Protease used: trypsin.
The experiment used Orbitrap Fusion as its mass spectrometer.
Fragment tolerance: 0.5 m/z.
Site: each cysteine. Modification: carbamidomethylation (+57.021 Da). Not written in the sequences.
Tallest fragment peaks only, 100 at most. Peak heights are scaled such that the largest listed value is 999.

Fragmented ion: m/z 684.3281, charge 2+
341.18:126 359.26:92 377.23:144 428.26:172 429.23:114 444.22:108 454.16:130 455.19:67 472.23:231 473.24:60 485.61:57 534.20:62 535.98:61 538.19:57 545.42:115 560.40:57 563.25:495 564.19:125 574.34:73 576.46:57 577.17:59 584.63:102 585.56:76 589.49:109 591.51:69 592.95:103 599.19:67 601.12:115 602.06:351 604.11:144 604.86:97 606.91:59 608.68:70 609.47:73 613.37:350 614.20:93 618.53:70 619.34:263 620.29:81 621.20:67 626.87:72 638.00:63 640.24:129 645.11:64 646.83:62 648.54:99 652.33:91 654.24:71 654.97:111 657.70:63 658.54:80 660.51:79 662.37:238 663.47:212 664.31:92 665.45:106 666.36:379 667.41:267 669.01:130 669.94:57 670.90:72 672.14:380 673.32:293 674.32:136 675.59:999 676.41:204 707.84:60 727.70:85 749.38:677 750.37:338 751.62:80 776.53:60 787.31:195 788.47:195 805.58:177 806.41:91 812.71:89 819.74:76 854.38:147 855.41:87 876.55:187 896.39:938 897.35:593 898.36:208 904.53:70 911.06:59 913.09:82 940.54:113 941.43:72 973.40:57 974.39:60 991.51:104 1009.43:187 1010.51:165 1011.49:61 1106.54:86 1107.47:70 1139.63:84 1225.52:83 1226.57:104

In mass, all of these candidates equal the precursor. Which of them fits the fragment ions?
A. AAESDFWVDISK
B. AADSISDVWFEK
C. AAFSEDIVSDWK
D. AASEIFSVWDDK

D
Tally of matched b and y ions: 6 for A, 6 for B, 6 for C and 15 for D.

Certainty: high, 99%
Peak assignments: 377.23 is y(3) +DDK; 563.25 is y(4) +W; 662.37 is y(5) +V; 749.38 is y(6) +S; 896.39 is y(7) +F; 1009.43 is y(8) +I; 1225.52 is y(10) +SE; 613.37 is y(10)²⁺; 359.26 is b(4); 472.23 is b(5) +I; 619.34 is b(6) +F; 991.51 is b(9) +SVW; 1106.54 is b(10) +D; 341.18 is b(4)-H2O; 454.16 is b(5)-H2O; 973.40 is b(9)-H2O; 444.22 is a(5); 675.59 is precursor-H2O²⁺; 473.24 is b(5) iso1; 564.19 is y(4) iso1; 620.29 is b(6) iso1; 750.37 is y(6) iso1; 897.35 is y(7) iso1; 1107.47 is b(10) iso1